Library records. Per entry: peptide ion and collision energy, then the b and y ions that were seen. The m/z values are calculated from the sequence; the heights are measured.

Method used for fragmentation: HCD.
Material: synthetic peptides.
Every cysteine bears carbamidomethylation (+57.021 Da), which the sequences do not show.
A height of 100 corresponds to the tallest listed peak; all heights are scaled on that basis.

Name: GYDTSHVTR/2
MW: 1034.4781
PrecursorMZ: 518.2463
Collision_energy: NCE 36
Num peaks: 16
175.119 24 y1
221.092 38 b2
256.651 30 y4^2+
276.167 26 y2
300.167 15 y5^2+
336.119 16 b3
350.690 14 y6^2+
375.235 33 y3
408.204 14 y7^2+
437.167 3 b4
489.736 8 y8^2+
512.294 44 y4
599.326 62 y5
661.258 3 b6
700.374 67 y6
815.401 100 y7

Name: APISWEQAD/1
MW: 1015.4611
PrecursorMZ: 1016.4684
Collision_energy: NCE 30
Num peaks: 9
134.045 19 y1
169.097 72 b2
282.181 38 b3
333.140 45 y3
369.213 72 b4
462.183 24 y4
555.293 43 b5
684.335 100 b6
812.394 67 b7

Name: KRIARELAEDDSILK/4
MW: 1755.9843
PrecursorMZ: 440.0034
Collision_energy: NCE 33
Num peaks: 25
147.113 65 y1
187.144 3 y3^2+
230.660 4 y4^2+
252.161 2 b6^3+
260.197 93 y2
285.203 2 b2
289.856 4 b7^3+
313.216 3 b5^2+
313.535 8 b8^3+
356.549 6 b9^3+
373.281 26 y3
377.738 23 b6^2+
394.891 6 b10^3+
433.233 3 b11^3+
434.280 36 b7^2+
460.313 46 y4
469.798 100 b8^2+
534.320 71 b9^2+
575.340 26 y5
591.833 81 b10^2+
649.347 71 b11^2+
690.367 19 y6
692.863 20 b12^2+
749.405 2 b13^2+
819.409 4 y7

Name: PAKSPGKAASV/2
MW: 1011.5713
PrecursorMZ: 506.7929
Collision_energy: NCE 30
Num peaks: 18
118.086 6 y1
169.097 40 b2
205.118 22 y2
297.192 35 b3
369.219 13 b8^2+
384.224 56 b4
404.737 43 b9^2+
422.748 51 y9^2+
448.253 37 b10^2+
458.267 21 y10^2+
532.309 6 y6
629.362 100 y7
666.393 6 b7
716.394 80 y8
737.430 3 b8
808.468 13 b9
844.489 37 y9
915.526 18 y10

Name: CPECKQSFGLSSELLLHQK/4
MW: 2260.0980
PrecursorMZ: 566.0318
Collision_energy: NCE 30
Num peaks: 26
147.113 31 y1
263.161 7 y4^2+
275.171 33 y2
319.703 7 y5^2+
376.245 18 y6^2+
387.133 33 b3
402.162 7 b6^2+
412.230 64 y3
445.678 6 b7^2+
525.314 100 y4
527.798 42 y9^2+
547.164 6 b4
584.340 7 y10^2+
604.265 10 b10^2+
612.851 42 y11^2+
638.398 100 y5
647.781 9 b11^2+
675.259 22 b5
686.385 11 y12^2+
701.030 22 y18^3+
729.901 26 y13^2+
751.482 47 y6
755.819 58 b13^2+
880.525 8 y7
967.557 21 y8
1054.589 29 y9

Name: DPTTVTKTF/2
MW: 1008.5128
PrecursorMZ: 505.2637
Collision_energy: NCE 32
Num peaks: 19
166.086 60 y1
213.087 81 b2
267.134 55 y2
298.176 3 y5^2+
314.135 60 b3
348.700 4 y6^2+
395.229 57 y3
399.224 6 y7^2+
415.182 11 b4
447.750 39 y8^2+
496.277 100 y4
514.251 8 b5
595.345 77 y5
615.298 9 b6
696.393 89 y6
743.393 4 b7
797.440 61 y7
844.441 13 b8
894.493 3 y8

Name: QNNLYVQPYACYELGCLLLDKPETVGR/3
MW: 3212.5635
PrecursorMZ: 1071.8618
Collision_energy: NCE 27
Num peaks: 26
243.109 7 b2
357.152 7 b3
393.727 2 y7^2+
432.257 1 y4
470.236 12 b4
633.299 9 b5
658.352 12 y6
732.367 7 b6
786.447 10 y7
860.426 6 b7
901.474 5 y8
931.988 2 y16^2+
1012.003 5 y17^2+
1014.558 5 y9
1047.522 6 y18^2+
1127.642 3 y10
1129.053 4 y19^2+
1177.580 100 y20^2+
1241.609 35 y21^2+
1291.143 32 y22^2+
1372.675 27 y23^2+
1400.757 1 y12
1429.217 8 y24^2+
1457.778 4 y13
1486.238 4 y25^2+
1570.862 1 y14

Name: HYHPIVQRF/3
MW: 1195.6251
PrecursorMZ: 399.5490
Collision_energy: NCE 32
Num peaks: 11
166.086 3 y1
219.598 7 b3^2+
301.130 39 b2
322.187 4 y2
324.666 2 b5^2+
380.229 10 y6^2+
438.188 31 b3
450.246 20 y3
549.314 100 y4
662.398 37 y5
759.451 21 y6